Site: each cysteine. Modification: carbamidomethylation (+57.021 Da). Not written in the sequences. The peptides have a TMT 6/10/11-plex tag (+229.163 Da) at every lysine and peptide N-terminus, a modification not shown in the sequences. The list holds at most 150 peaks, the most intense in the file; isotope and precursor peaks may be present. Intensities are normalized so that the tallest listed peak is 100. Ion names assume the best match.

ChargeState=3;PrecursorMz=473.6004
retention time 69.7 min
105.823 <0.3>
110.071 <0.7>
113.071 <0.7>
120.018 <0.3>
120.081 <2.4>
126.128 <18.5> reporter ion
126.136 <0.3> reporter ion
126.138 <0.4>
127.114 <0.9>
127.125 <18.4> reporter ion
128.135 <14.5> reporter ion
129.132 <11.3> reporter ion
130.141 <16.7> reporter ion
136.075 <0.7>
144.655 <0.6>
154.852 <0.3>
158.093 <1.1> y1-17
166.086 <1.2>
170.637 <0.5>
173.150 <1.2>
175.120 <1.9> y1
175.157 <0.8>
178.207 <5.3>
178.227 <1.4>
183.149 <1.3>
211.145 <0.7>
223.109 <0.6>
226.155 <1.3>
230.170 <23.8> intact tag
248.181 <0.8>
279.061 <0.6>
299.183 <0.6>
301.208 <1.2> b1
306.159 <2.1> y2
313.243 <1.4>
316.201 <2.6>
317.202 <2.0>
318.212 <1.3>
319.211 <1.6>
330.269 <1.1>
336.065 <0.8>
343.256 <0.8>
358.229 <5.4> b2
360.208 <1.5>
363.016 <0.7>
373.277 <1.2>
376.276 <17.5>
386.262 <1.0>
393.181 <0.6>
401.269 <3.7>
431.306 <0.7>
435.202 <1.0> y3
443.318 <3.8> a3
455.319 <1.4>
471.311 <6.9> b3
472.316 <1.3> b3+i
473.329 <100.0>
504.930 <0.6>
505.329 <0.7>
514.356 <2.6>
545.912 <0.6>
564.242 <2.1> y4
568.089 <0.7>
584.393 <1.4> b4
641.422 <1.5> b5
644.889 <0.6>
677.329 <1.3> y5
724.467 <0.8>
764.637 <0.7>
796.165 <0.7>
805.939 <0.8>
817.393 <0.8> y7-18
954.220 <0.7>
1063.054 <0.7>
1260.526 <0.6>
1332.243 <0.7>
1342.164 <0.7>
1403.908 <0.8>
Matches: {"AGLLGTLEEMR": "very strong"}
Formula: C58[13C]4H108N15[15N]O19S | Share of listed intensity explained: 43% | Bond coverage: 10 of 10 | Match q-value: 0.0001 | Order taken from the database: none

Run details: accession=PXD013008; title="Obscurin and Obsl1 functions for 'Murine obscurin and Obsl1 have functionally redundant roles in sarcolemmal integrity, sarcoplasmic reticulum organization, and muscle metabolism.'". The sample material stems from Mus musculus. Sample conditions: run type: fraction series; material: tibialis anterior muscle. Proteins were cut into peptides with trypsin. The instrument was LTQ Orbitrap Elite, and the fragmentation method was HCD.